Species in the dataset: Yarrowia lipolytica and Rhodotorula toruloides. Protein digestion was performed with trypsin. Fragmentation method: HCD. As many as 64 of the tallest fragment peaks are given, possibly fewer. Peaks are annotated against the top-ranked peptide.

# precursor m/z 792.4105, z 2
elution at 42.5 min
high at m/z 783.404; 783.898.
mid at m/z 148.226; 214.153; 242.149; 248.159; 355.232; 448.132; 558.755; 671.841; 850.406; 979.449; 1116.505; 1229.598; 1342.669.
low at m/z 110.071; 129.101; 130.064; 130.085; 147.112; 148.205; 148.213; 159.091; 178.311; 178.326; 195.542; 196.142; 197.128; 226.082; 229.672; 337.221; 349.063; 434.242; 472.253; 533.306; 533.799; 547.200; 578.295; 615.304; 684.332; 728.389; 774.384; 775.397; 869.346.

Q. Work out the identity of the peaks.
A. 147.11: y1 +K, 248.16: y2 +T, 434.24: y3 +W, 578.30: y5 +SG, 850.41: y8 +GNT, 979.45: y9 +E, 1116.51: y10 +H, 558.76: y10 2+, 1229.60: y11 +L, 615.30: y11 2+, 1342.67: y12 +L, 671.84: y12 2+, 728.39: y13 2+ +I, 242.15: b2 +QI, 355.23: b3 +L, 129.10: y1-H2O, 130.09: y1-NH3, 337.22: b3-H2O, 214.15: a2, 783.40: prec-H2O 2+, 783.90: prec-NH3 2+, 110.07: imm(H), 159.09: imm(W)

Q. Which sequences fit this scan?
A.
1) QILLHEGNTSGWTK: 99%